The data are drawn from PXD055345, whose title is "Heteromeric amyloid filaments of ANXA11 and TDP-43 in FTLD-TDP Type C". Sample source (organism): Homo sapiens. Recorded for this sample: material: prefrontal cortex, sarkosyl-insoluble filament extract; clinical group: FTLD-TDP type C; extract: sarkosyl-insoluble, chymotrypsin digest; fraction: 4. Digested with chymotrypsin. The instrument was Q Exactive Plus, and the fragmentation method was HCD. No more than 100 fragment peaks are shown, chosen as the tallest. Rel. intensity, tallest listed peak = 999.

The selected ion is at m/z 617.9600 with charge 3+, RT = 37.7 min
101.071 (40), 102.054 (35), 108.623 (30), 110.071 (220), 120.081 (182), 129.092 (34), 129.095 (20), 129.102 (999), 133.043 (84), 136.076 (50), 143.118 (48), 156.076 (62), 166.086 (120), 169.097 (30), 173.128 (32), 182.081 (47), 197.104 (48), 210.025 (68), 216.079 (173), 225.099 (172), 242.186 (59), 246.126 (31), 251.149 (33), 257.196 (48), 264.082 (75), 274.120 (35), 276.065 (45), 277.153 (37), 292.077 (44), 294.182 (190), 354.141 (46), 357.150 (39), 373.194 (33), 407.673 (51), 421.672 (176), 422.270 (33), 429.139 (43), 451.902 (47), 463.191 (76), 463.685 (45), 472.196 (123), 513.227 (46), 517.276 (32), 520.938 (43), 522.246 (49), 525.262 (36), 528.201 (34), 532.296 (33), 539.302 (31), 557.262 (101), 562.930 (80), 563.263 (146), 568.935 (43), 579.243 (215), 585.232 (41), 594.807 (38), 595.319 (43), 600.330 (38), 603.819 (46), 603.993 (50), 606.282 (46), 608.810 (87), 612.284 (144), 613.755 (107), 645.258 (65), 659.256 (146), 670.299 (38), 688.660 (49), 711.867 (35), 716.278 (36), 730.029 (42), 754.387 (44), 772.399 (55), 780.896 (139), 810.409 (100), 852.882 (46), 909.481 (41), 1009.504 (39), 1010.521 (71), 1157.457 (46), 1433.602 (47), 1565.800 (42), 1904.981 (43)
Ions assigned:
imm H 110.071
b9++ 579.243
y2 294.182
imm F 120.081
b6++ 421.672
b10++ 659.256
precursor-NH3+++ 612.284
y12++ 780.896
b7++ 472.196
y1 166.086
y6 810.409
a1 133.043
b7-H2O++ 463.191
a2 264.082
y8 1010.521
b9 1157.457
b7-NH3++ 463.685
b2 292.077
b3 429.139
y12+++ 520.938
b4 585.232
y7 909.481
imm Q 101.071
b5++ 357.150
y2-NH3 277.153
imm E 102.054
y3 422.270
Leading candidate: C(+57.02)MHRQETVDC(+57.02)LKKF
Confidence: very strong
PTMs: carbamidomethylation on C1 and carbamidomethylation on C10
Share of listed intensity explained: 39%
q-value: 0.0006
From protein: Calcium/calmodulin-dependent protein kinase type II subunit alpha (CAMK2A, Q9UQM7)
Organism: Homo sapiens
Measured neutral mass: 1850.858 Da
Specificity: one end was not made by the enzyme